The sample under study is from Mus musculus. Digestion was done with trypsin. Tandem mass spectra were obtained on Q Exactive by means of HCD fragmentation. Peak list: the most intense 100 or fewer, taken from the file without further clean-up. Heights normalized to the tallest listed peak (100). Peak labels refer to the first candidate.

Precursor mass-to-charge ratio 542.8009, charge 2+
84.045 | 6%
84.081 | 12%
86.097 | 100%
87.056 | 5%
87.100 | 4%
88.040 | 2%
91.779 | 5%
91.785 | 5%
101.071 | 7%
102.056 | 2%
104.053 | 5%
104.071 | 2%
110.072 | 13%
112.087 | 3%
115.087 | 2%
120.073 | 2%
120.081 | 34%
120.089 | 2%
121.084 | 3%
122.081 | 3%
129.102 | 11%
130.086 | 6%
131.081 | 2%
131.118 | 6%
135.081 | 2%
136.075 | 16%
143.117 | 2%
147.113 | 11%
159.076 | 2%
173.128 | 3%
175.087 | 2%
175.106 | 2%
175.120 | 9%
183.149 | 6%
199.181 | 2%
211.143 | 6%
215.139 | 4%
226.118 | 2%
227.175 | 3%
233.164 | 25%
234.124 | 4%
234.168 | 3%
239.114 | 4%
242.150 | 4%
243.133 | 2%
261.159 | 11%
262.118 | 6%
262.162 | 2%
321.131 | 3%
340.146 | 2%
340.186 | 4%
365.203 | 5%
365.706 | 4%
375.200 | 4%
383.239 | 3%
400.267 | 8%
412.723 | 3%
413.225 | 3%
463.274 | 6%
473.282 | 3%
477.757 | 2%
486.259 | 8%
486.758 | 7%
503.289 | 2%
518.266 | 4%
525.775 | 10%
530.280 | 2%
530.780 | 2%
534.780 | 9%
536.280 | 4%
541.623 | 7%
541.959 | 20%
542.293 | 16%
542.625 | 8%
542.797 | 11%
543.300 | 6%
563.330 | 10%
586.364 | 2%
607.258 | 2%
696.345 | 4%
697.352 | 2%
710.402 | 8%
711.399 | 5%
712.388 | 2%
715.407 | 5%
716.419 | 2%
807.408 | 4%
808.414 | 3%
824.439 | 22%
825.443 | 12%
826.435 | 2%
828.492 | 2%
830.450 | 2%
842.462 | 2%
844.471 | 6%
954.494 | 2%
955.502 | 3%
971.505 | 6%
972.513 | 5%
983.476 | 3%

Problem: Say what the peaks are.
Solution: {"147.113": "y1", "400.267": "y3", "563.330": "y4", "710.402": "y5", "824.439": "y6", "412.723": "y6++", "971.505": "y7", "486.259": "y7++", "261.159": "b2", "375.200": "b3", "129.102": "y1-H2O", "130.086": "y1-NH3", "383.239": "y3-NH3", "807.408": "y6-NH3", "954.494": "y7-NH3", "233.164": "a2", "542.797": "prec++", "234.124": "int. FN-CO", "262.118": "int. FN", "84.081": "K-NH3 immonium", "86.097": "L/I immonium", "87.056": "N immonium", "112.087": "R-NH3 immonium", "120.081": "F immonium", "136.075": "Y immonium", "87.100": "L/I immonium iso1", "121.084": "F immonium iso1", "234.168": "a2 iso1", "262.162": "b2 iso1", "413.225": "y6++ iso1", "486.758": "y7++ iso1", "543.300": "prec++ iso1", "711.399": "y5 iso1", "808.414": "y6-NH3 iso1", "825.443": "y6 iso1", "955.502": "y7-NH3 iso1", "972.513": "y7 iso1"}

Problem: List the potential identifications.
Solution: IFNFYPRK, probability 98%

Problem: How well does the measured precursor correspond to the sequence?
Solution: Compared with the calculated m/z (542.8006), the error amounts to +0.6 ppm.

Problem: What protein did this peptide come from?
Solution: Dihydropyrimidinase-related protein 4 (Dpysl4, O35098), residues 391 to 398.

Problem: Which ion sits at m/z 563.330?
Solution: At m/z 563.330: y4, corresponding to the last 4 residues (YPRK), charge 1+.